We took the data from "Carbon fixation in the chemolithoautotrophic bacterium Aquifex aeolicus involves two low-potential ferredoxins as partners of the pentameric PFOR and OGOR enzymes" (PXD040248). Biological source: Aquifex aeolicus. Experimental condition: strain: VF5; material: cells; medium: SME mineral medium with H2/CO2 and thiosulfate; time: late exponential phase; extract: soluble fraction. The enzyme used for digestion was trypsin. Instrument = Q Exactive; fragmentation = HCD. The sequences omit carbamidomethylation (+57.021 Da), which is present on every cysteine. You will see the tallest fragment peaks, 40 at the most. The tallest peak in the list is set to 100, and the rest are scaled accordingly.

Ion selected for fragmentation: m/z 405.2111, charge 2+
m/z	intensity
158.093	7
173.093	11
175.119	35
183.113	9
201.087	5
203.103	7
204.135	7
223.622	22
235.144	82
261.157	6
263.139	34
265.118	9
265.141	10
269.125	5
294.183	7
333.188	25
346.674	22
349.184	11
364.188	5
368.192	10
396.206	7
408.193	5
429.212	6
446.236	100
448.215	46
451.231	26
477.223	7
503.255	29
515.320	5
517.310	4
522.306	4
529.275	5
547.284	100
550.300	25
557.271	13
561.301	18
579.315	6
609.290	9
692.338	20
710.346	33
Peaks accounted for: {"y1-NH3": 158.09, "y1": 175.12, "y4^2+": 223.62, "a2": 235.14, "b2": 263.14, "internal YT": 265.12, "y5-H2O^2+": 265.14, "y6-H2O^2+": 346.67, "y3": 349.18, "b3": 364.19, "parent-H2O^2+": 396.21, "y4-NH3": 429.21, "y4": 446.24, "y5-H2O": 529.28, "y5": 547.28, "y6-H2O": 692.34, "y6": 710.35}
Best match: VYTPSSR
Est. probability: 0.99
Other candidates: nothing close
PTMs: none
Chemical formula: C35H56N10O12
Theoretical neutral mass: 808.4079 Da
Explained intensity: 64%
Bond coverage: 5 of 6
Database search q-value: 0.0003
Protein match: Acetolactate synthase small subunit (ilvH, O67703)
Location: 116-122
Organism: Aquifex aeolicus
Precursor neutral mass: 808.408 Da
Stretches of unproven order: none